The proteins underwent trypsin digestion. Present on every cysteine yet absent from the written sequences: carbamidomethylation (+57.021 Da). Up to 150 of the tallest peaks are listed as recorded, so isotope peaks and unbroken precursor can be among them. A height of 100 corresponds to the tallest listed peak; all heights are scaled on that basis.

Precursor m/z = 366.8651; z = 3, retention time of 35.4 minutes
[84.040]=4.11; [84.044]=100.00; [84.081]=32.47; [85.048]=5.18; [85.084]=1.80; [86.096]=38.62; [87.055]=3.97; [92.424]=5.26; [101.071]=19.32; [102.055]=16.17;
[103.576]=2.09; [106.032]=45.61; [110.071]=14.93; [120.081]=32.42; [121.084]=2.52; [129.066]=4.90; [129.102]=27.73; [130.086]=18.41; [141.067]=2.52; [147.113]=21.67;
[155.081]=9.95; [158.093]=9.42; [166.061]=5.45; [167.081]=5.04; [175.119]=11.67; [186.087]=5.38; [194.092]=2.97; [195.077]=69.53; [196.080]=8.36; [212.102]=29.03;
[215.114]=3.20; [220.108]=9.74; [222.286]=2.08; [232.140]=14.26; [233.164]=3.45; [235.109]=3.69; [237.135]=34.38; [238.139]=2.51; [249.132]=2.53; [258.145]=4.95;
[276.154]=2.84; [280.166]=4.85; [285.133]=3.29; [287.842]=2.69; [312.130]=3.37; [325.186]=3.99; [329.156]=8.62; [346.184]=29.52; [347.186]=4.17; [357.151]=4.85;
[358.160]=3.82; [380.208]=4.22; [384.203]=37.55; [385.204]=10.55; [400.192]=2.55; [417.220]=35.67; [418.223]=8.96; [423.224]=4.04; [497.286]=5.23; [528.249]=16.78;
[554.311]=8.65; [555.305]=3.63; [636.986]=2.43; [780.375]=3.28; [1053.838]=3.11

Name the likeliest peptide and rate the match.
VHFLGQANGR, 0.99

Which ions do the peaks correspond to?
84.044 -> Imm-Q-NH3 | 85.048 -> Imm-Q-NH3 M+1 | 86.096 -> Imm-L/I | 87.055 -> Imm-N | 101.071 -> Imm-Q | 110.071 -> Imm-H | 120.081 -> Imm-F | 121.084 -> Imm-F M+1 | 158.093 -> y(1)-NH3 | 175.119 -> y(1) | 215.114 -> y(2)-NH3 | 232.140 -> y(2) | 237.135 -> b(2) | 238.139 -> b(2) M+1 | 329.156 -> y(3)-NH3 | 346.184 -> y(3) | 347.186 -> y(3) M+1 | 384.203 -> b(3) | 385.204 -> b(3) M+1 | 400.192 -> y(4)-NH3 | 417.220 -> y(4) | 418.223 -> y(4) M+1 | 497.286 -> b(4) | 528.249 -> y(5)-NH3 | 554.311 -> b(5)